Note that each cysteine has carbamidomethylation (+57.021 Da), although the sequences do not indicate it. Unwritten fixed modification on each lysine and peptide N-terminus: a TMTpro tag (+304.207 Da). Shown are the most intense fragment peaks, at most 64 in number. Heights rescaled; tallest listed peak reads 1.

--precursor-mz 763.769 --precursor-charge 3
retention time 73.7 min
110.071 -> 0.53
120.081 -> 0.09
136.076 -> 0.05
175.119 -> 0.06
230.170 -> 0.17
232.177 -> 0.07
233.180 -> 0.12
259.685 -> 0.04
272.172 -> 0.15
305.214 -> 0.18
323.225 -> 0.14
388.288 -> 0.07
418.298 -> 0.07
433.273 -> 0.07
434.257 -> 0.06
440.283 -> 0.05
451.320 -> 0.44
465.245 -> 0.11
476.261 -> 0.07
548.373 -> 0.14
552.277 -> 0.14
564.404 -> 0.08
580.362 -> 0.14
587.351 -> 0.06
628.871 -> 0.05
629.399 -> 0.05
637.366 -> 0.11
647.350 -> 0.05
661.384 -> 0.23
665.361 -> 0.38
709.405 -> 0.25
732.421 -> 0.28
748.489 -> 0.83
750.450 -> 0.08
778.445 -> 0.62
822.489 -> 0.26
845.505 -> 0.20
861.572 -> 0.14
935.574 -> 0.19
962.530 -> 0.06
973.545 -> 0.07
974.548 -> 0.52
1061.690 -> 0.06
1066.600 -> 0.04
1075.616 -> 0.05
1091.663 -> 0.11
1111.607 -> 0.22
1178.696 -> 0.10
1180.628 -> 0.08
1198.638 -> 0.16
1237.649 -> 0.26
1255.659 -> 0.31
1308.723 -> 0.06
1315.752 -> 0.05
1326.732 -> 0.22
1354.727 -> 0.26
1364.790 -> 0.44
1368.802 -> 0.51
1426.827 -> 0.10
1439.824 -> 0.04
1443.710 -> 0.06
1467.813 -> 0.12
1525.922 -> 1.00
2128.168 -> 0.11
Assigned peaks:
- 451.320: y1
- 580.362: y2
- 709.405: y3
- 822.489: y4
- 935.574: y5
- 1091.663: y7
- 1178.696: y8
- 1315.752: y9
- 433.273: b1
- 661.384: b3
- 732.421: b4
- 845.505: b5
- 974.548: b6
- 1111.607: b7
- 1198.638: b8
- 1255.659: b9
- 1354.727: b10
- 1467.813: b11
- 1180.628: b8-H2O
- 1237.649: b9-H2O
- 1326.732: a10
- 1439.824: a11
- 110.071: immonium H
- 305.214: cleaved tag
Putative IDs:
1. QLDALEHSGVLLEEK 99%
Formula: C89[13C]14H171N21[15N]4O32
Calculated monoisotopic mass: 2288.2873 Da
Share of listed intensity explained: 44%
Bond coverage: 13 of 14
Organism: Rattus norvegicus
Stretches of unproven order: L2-D3

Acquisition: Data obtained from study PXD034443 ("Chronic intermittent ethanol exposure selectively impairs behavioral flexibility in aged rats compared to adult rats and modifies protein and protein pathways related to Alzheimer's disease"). Origin (species): Rattus norvegicus. Experimental condition: material: hippocampus; time: aged (70 weeks old at start); tmt mix: ethanol gavage and water gavage rats; fraction: 20. Enzyme used for proteolysis: trypsin. Instrument used: Q Exactive HF.